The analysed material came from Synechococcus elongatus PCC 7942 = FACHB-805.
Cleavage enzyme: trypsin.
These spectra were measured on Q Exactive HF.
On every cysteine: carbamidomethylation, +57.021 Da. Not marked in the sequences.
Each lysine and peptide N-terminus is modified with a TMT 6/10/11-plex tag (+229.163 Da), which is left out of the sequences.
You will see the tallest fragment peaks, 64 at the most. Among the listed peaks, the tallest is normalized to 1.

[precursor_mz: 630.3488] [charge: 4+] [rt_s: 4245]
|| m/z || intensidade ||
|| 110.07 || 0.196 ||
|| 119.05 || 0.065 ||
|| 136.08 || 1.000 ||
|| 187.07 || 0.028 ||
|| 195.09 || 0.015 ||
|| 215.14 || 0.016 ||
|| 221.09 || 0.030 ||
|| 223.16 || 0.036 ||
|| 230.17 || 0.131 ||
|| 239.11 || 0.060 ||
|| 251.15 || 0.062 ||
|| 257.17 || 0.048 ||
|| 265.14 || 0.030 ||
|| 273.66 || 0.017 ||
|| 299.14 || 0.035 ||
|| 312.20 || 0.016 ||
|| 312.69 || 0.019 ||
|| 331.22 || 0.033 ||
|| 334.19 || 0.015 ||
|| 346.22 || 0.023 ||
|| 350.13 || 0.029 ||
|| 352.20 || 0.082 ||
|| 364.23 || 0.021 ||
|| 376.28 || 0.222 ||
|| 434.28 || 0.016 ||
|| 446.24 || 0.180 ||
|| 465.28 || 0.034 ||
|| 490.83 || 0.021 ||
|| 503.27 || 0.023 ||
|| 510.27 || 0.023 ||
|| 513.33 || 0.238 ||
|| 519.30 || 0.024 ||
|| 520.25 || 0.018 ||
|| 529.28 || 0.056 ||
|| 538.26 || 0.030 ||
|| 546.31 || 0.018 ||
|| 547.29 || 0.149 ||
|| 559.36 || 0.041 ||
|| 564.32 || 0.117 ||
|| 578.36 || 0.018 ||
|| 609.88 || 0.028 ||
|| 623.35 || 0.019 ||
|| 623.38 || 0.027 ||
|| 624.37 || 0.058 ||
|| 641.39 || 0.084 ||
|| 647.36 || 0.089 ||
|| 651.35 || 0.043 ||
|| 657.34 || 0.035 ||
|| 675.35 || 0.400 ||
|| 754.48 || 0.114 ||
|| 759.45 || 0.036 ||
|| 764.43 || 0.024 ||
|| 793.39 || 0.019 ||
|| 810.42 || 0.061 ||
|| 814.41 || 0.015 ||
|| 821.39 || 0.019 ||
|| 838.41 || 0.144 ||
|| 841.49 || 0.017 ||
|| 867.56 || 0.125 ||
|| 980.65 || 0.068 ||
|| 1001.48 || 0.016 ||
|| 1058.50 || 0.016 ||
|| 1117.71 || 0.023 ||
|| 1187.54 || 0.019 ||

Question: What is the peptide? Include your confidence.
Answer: TDTQYYGELTHLLLQHK - high, 99%

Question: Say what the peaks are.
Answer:
imm Y 136.08
b4 675.35
y2 513.33
y1 376.28
imm H 110.07
b2 446.24
b3 547.29
b5 838.41
cleaved tag 230.17
y5 867.56
y4 754.48
a4 647.36
y3 641.39
internal-LTH 352.20
y6 980.65
internal-HL 251.15
a5 810.42
internal-TH 239.11
y3-NH3 624.37
b3-H2O 529.28
y2++ 257.17
y7++ 559.36
internal-HL-CO 223.16
y11++ 759.45
b4-H2O 657.34
internal-LTHL 465.28
b1 331.22
internal-YG 221.09
internal-YGE 350.13
y8++ 609.88
internal-GE 187.07
y3-H2O 623.38
a3 519.30
y7 1117.71
y6++ 490.83
internal-HLL 364.23
b8 1187.54
y3-NH3++ 312.69
b5-NH3 821.39
b7 1058.50
internal-LT 215.14
y5++ 434.28
b6 1001.48
internal-LTH-H2O 334.19

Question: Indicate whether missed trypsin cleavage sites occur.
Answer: No site was missed.